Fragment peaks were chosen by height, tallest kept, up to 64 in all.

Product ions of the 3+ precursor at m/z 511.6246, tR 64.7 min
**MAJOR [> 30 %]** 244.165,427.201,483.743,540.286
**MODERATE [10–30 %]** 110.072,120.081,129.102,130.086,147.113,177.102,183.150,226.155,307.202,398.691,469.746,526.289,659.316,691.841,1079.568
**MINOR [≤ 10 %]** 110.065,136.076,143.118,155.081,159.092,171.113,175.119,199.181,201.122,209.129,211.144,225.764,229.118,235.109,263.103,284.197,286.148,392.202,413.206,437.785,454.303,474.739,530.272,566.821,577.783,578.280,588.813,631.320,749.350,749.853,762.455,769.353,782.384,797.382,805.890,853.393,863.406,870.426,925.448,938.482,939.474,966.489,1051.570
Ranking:
* REPFEHGLLPIPK | confident, 99%
PTMs: none
Formula: C72H113N19O18
Intensity explained: 76%
Backbone bonds with an ion: 10 of 12
Organism: Solanum lycopersicum
Neutral mass: 1531.852 Da
Residues the ladder does not order: R1-E2, P3-F4
Peaks accounted for: 427.201 -> b_7^2; 483.743 -> b_8^2; 244.165 -> y_2; 540.286 -> b_9^2; 129.102 -> y_1-H2O; 110.072 -> immonium H; 398.691 -> b_6^2; 120.081 -> immonium F; 659.316 -> b_5; 147.113 -> y_1; 226.155 -> y_2-H2O; 1079.568 -> b_9; 183.150 -> int. LP-CO; 130.086 -> y_1-NH3; 530.272 -> b_4; 631.320 -> a_5; 853.393 -> b_7; 1051.570 -> a_9; 454.303 -> y_4; 211.144 -> int. LP; 474.739 -> b_8-H2O^2; 588.813 -> b_10^2; 143.118 -> int. GL-CO; 171.113 -> int. GL; 966.489 -> b_8; 938.482 -> a_8; 284.197 -> y_5^2; 286.148 -> b_2

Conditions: Taxon: Solanum lycopersicum. Conditions of this sample: strain: Micro-Tom; material: stamens from 10 mm floral buds. Digestion: trypsin. Source instrument: Q Exactive.